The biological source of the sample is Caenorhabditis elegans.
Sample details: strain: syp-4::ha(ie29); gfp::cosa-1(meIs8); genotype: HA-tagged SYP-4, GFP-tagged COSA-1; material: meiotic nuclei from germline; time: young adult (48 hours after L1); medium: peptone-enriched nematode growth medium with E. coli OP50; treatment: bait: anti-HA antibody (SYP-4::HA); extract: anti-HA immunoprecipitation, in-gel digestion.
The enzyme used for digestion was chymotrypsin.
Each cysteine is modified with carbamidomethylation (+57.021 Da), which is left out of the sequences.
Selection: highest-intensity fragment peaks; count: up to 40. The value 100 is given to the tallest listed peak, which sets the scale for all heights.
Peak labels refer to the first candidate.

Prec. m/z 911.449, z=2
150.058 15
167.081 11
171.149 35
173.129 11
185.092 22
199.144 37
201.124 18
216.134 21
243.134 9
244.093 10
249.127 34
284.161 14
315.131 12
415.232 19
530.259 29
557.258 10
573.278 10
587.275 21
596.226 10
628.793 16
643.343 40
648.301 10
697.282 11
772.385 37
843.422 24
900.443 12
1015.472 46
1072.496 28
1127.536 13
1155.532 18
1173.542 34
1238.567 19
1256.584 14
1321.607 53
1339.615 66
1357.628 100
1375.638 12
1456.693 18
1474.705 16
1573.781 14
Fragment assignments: 150.06 -> y1 +M | 249.13 -> y2 +V | 216.13 -> b2 +SK | 415.23 -> b4 +AQ | 530.26 -> b5 +D | 643.34 -> b6 +I | 772.39 -> b7 +E | 843.42 -> b8 +A | 900.44 -> b9 +G | 1015.47 -> b10 +D | 1072.50 -> b11 +G | 1173.54 -> b12 +T | 587.28 -> b12 2+ | 1375.64 -> b14 +TT | 1474.71 -> b15 +V | 1573.78 -> b16 +V | 1155.53 -> b12-H2O | 1256.58 -> b13-H2O | 628.79 -> b13-H2O 2+ | 1357.63 -> b14-H2O | 1456.69 -> b15-H2O | 171.15 -> VV-CO internal | 173.13 -> TV-CO internal | 199.14 -> VV internal | 201.12 -> TV internal | 243.13 -> IE internal | 244.09 -> QD internal | 315.13 -> AQD internal
Best hit: SKAQDIEAGDGTTTVVVM, probability 99%
Chemical formula: C75H128N20O30S
Monoisotopic mass: 1820.8826 Da
Intensity explained: 74%
From protein: T-complex protein 1 subunit delta (cct-4, P47208)
Position in protein: 94-111
Species: Caenorhabditis elegans
Neutral mass: 1820.883 Da
Termini: one end was not made by the enzyme
Stretches of unproven order: S1-K2, A3-Q4